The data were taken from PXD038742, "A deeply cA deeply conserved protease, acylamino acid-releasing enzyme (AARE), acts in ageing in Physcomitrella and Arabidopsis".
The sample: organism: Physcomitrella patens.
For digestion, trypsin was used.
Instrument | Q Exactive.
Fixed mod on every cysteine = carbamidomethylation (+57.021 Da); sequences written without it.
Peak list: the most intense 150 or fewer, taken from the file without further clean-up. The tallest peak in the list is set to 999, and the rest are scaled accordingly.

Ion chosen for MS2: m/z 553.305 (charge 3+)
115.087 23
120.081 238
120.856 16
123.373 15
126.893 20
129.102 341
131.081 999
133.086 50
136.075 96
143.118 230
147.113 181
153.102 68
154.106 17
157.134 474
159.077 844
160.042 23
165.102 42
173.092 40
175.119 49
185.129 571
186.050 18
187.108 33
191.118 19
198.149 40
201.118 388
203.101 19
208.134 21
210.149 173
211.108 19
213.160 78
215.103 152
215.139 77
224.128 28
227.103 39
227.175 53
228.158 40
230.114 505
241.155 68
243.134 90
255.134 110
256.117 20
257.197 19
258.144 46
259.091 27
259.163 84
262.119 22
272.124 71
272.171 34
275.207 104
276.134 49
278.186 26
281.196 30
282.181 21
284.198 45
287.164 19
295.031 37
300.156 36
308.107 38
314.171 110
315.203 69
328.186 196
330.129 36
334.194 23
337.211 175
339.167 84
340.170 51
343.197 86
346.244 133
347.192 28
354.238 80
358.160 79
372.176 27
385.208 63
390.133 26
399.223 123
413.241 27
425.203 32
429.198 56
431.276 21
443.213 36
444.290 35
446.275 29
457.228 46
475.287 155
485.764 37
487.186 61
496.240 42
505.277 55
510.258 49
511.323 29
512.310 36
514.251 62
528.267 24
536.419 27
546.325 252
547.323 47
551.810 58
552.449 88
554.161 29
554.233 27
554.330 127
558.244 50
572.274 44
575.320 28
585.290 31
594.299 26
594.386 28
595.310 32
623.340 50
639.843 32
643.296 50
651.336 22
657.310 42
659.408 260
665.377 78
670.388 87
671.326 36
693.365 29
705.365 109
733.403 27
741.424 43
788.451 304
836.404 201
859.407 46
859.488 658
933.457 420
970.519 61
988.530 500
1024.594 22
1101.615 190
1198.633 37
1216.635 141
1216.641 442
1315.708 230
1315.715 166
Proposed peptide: SAAIVDLEAELAEAKK
Reliability: confident, 99%
Modified residues: none; Chemical formula: C72H124N18O26; Monoisotopic mass: 1656.8934 Da; Explained intensity: 61%; Source protein: Uncharacterized protein (LOC112281123, A0A2K1KNU6); Protein positions: 91-106; Observed mass: 1656.893 Da
Fragment matches:
129.102	y1-H2O
131.081	a2
147.113	y1
157.134	internal AI-CO
159.077	b2
185.129	internal AI
187.108	internal VD-CO
213.160	internal IV
215.103	internal VD
215.139	internal LE-CO
230.114	b3
243.134	internal LE
257.197	y2-H2O
272.124	internal AEA
275.207	y2
284.198	internal AIV
314.171	internal LEA
315.203	a4
328.186	internal IVD
330.129	internal EAE
343.197	b4
346.244	y3
358.160	internal DLE
385.208	internal AELA
399.223	internal AIVD
429.198	internal DLEA
443.213	internal LEAE
457.228	internal VDLE
475.287	y4
485.764	y9-H2O^2
546.325	y5
659.408	y6
788.451	y7
859.488	y8
970.519	y9-H2O
988.530	y9
1101.615	y10
1198.633	y11-H2O
1216.641	y11
1315.708	y12